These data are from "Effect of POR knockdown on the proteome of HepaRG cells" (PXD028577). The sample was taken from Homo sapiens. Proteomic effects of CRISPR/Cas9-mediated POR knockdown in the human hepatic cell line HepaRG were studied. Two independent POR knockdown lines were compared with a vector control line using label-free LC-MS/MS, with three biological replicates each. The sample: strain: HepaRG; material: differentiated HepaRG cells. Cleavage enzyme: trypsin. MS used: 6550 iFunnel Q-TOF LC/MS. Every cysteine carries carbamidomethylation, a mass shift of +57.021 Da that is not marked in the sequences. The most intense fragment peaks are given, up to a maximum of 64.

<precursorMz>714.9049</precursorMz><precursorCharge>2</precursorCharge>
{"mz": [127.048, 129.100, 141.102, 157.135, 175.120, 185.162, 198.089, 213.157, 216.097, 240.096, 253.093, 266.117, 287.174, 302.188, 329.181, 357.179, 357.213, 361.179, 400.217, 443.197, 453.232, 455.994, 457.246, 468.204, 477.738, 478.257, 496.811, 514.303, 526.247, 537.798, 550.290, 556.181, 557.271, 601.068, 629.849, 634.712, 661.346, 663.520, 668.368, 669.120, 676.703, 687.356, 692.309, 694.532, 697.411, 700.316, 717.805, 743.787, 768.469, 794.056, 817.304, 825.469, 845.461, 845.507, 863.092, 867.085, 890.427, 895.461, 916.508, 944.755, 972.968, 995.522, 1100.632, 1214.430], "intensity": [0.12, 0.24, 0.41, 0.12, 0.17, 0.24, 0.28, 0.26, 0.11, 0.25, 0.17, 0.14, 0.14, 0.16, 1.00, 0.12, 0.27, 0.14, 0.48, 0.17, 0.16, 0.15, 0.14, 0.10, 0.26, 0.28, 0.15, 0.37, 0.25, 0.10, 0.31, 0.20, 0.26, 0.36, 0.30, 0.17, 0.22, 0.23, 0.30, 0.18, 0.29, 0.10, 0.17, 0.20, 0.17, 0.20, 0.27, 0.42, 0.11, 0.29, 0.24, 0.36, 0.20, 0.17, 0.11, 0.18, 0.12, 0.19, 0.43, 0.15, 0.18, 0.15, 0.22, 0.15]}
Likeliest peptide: (carb)-TALALAIAQELGSK - 90%
Calculated mass: 1427.7984 Da
Error: -2.2 ppm
Intensity explained: 22%
Bonds covered: 7 of 13
Source protein: RuvB-like 1 (RUVBL1, Q9Y265)
Location: 77-90
Annotation:
| m/z | ion |
|---|---|
| 198.089 | b2-H2O |
| 216.097 | b2 |
| 329.181 | b3 |
| 400.217 | b4 |
| 661.346 | y6 |
| 697.411 | b7 |
| 768.469 | b8 |
| 845.461 | y8 |
| 916.508 | y9 |
| 1100.632 | y11 |